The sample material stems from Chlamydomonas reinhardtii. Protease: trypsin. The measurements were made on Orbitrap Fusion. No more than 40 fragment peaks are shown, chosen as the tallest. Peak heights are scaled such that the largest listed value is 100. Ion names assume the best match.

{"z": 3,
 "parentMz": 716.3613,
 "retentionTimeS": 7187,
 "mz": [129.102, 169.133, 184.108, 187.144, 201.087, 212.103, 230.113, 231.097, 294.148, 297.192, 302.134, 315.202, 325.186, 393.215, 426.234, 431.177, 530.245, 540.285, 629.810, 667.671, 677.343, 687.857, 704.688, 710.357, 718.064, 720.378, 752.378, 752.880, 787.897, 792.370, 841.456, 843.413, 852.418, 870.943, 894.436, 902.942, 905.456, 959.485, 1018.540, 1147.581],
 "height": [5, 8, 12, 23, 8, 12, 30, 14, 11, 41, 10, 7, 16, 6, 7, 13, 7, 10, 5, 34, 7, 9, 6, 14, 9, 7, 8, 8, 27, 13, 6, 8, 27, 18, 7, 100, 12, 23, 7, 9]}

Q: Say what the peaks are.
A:
- y2, 294.148
- y3, 393.215
- y4, 540.285
- y5, 677.343
- y6, 792.370
- y7, 905.456
- y8, 1018.540
- y9, 1147.581
- y11++, 687.857
- y12++, 752.378
- y13++, 787.897
- y14++, 852.418
- y15++, 902.942
- y16++, 959.485
- b3, 230.113
- y1-H2O, 129.102
- y7-CH4SO, 841.456
- y10-NH3++, 629.810
- y12-CH4SO++, 720.378
- y14-H2O++, 843.413
- y15-CH4SO++, 870.943
- y15-NH3++, 894.436
- b3-H2O, 212.103
- b4-H2O, 325.186
- b5-H2O, 426.234
- p-H2O+++, 710.357
- int EA, 201.087
- int TE, 231.097
- int TEA, 302.134
- int TEAE, 431.177
- y12++ 13C, 752.880

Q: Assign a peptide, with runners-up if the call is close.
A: AGTITEAEVQELIDHFVM(ox)K [99%]

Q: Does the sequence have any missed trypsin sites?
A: No missed sites.